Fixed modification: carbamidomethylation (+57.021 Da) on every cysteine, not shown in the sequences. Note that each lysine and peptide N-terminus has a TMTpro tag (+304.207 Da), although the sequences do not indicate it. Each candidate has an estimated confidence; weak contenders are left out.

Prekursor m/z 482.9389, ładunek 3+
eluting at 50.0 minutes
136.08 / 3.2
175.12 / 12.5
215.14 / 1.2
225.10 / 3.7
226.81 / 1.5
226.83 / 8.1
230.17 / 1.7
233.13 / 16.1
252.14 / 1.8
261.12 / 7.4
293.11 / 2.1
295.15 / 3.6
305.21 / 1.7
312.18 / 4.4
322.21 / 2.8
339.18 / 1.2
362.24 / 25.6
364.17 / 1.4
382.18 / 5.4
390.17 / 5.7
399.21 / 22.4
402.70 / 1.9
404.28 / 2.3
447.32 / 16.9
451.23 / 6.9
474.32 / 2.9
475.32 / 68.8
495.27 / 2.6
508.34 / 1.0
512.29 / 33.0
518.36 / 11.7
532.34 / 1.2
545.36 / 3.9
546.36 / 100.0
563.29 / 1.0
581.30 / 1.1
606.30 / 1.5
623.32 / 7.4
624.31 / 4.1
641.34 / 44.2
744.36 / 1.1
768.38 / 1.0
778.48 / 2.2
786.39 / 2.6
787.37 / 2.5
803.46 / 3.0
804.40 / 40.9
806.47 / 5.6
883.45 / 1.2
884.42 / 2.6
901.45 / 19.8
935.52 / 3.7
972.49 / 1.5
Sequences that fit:
1) GLAPYEISHR, 99%
Modified residues: only the fixed ones; Molecular formula: C59[13C]7H104N16[15N]2O18; Calculated mass: 1445.7952 Da; Mass error: -0.2 ppm; Backbone bonds with an ion: 9 of 9; From protein: Branched-chain amino acid transport system (livG, Q6MHZ6)
Labelled peaks: 546.36 [b3+] | 475.32 [b2+] | 641.34 [y5+] | 804.40 [y6+] | 512.29 [y4+] | 362.24 [b1+] | 399.21 [y3+] | 901.45 [y7+] | 447.32 [a2+] | 233.13 [int(PY-CO)] | 175.12 [y1+] | 518.36 [a3+] | 623.32 [y5-H2O+] | 261.12 [int(PY)] | 451.23 [y7++] | 390.17 [int(PYE)] | 806.47 [b5+] | 382.18 [y3-NH3+] | 312.18 [y2+] | 624.31 [y5-NH3+] | 225.10 [int(SH)] | 935.52 [b6+] | 295.15 [y2-NH3+] | 136.08 [Imm-Y] | 495.27 [y4-NH3+] | 884.42 [y7-NH3+] | 786.39 [y6-H2O+] | 787.37 [y6-NH3+] | 778.48 [a5+] | 293.11 [int(YE)] | 402.70 [y6++] | 305.21 [intact tag] | 972.49 [y8+] | 883.45 [y7-H2O+]

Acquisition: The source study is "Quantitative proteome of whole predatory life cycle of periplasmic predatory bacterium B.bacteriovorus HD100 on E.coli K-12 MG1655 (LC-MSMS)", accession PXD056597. This one is from Bdellovibrio bacteriovorus HD100. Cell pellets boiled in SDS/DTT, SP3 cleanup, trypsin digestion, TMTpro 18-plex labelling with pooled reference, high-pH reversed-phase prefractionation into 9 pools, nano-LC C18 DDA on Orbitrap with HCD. Sample conditions: strain: HD100 and K-12 MG1655; material: cell pellet; genotype: wild type; medium: Ca/HEPES buffer. Digestion protease: trypsin. The measurements were made on Orbitrap Fusion Lumos.